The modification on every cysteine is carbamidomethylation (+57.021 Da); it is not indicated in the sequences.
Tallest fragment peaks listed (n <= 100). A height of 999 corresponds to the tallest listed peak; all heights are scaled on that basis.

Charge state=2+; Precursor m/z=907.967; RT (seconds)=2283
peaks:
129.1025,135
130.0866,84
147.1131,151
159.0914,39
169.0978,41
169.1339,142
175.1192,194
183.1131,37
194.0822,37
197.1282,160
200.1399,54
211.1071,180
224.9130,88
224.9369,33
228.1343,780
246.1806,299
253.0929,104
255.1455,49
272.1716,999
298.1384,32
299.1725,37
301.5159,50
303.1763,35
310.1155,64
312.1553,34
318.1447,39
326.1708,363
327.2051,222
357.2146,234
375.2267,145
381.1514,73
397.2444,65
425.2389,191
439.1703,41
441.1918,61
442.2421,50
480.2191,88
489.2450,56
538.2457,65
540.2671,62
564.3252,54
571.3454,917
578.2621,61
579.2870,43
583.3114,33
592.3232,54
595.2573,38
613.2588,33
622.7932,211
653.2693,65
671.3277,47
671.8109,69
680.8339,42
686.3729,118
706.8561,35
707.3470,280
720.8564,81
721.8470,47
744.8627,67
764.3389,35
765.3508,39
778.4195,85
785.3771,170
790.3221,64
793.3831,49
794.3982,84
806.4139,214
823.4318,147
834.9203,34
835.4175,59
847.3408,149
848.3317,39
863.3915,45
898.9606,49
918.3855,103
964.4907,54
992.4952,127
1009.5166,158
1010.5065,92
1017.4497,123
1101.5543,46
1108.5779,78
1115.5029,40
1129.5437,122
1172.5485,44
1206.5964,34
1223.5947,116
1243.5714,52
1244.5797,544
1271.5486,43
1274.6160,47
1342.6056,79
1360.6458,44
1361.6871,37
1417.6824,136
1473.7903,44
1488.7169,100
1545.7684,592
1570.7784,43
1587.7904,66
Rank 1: VQVAGHDVWHDPVEVK 99%
Modified residues: none; Elemental formula: C82H123N23O24; Monoisotopic mass: 1813.9111 Da; Matched intensity: 64%; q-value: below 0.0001; Stretches of unproven order: V1-Q2
Annotation: 129.1025 (y(1)-H2O), 130.0866 (y(1)-NH3), 147.1131 (y(1)), 159.0914 (imm(W)), 169.1339 (int. PV-CO), 197.1282 (int. PV), 200.1399 (a(2)), 211.1071 (b(2)-NH3), 228.1343 (b(2)), 246.1806 (y(2)), 253.0929 (int. HD), 299.1725 (int. QVA), 310.1155 (int. GHD), 312.1553 (int. DPV), 326.1708 (int. PVE), 327.2051 (b(3)), 357.2146 (y(3)-H2O), 375.2267 (y(3)), 381.1514 (int. AGHD), 425.2389 (int. PVEV), 439.1703 (int. WHD), 564.3252 (a(6)), 571.3454 (y(5)), 592.3232 (b(6)), 622.7932 (b(11)²⁺), 671.3277 (b(12)²⁺), 680.8339 (y(11)²⁺), 686.3729 (y(6)), 707.3470 (b(7)), 720.8564 (b(13)²⁺), 744.8627 (y(13)²⁺), 778.4195 (a(8)), 785.3771 (b(14)²⁺), 794.3982 (y(14)²⁺), 806.4139 (b(8)), 823.4318 (y(7)), 834.9203 (b(15)²⁺), 835.4175 (b(15)²⁺ isotope), 898.9606 (precursor-H2O²⁺), 992.4952 (b(9)), 1009.5166 (y(8)), 1101.5543 (a(10)), 1108.5779 (y(9)), 1129.5437 (b(10)), 1223.5947 (y(10)), 1244.5797 (b(11)), 1360.6458 (y(11)), 1417.6824 (y(12)), 1488.7169 (y(13)), 1570.7784 (y(14)-NH3), 1587.7904 (y(14))

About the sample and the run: The biological material was derived from Streptomyces peucetius subsp. caesius. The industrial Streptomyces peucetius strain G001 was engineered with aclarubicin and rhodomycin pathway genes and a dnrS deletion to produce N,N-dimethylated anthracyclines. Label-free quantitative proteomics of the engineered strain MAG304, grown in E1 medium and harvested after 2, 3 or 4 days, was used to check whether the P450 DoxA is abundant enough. The protein sample was treated with trypsin for digestion. Instrument used: Q Exactive HF. Fragmentation used: HCD.